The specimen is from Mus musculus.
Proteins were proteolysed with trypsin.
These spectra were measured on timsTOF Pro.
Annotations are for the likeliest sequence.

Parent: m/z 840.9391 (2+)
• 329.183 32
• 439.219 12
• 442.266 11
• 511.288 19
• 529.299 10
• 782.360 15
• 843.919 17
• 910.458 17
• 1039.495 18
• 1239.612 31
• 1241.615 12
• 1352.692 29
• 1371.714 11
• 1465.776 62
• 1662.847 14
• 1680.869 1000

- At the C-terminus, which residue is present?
  Lysine [K].

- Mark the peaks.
  439.22: y3, 782.36: y6, 910.46: y7, 1039.50: y8, 1239.61: y10, 1352.69: y11, 1465.78: y12, 329.18: b3, 442.27: b4, 529.30: b5, 1371.71: b12, 511.29: b5-H2O, 1680.87: p

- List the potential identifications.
  * SQLLSIEKEVDEYK | very strong

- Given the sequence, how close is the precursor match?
  That is an error of +1.1 ppm, since the calculated m/z is 840.9382.

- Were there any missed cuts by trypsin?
  The missed-cleavage count is 1, with no cut after K8.